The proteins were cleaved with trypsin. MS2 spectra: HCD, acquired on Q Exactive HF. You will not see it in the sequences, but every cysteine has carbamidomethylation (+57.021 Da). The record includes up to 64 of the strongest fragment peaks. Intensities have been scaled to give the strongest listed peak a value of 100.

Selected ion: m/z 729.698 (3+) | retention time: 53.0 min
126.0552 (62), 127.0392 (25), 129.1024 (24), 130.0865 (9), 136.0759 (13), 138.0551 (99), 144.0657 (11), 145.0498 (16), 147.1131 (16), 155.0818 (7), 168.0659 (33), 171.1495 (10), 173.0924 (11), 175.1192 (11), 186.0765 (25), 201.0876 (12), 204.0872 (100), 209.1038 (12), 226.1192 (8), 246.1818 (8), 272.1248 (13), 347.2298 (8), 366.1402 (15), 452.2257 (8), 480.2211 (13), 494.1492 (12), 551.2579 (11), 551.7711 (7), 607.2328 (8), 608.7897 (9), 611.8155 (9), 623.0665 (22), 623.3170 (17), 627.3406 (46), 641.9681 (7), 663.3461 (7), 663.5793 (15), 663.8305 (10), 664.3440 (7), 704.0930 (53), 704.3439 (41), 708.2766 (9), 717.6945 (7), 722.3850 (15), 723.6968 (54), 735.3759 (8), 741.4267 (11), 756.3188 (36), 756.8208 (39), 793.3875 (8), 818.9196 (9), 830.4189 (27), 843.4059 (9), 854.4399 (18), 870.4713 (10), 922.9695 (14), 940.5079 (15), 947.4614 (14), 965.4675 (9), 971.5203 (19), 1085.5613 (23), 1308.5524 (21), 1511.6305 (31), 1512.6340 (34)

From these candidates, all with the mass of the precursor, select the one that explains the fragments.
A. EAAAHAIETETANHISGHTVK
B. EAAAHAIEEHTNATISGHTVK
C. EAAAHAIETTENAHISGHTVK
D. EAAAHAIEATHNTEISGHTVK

D
Matched b and y ions: 13 for A, 13 for B, 13 for C and 20 for D.

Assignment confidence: 98%
Peak labels: 129.1024 y1-H2O, 130.0865 y1-NH3, 147.1131 y1, 173.0924 a2, 201.0876 b2, 246.1818 y2, 272.1248 b3, 347.2298 y3, 452.2257 a5, 480.2211 b5, 551.2579 b6, 551.7711 b11(2+), 608.7897 b12(2+), 611.8155 y11(2+), 664.3440 b7, 723.6968 precursor-H2O(3+), 741.4267 y7, 793.3875 b8, 818.9196 y15(2+), 843.4059 b17-H2O(2+), 854.4399 y16(2+), 870.4713 y8, 922.9695 y17(2+), 947.4614 b10-H2O, 965.4675 b10, 971.5203 y9, 1085.5613 y10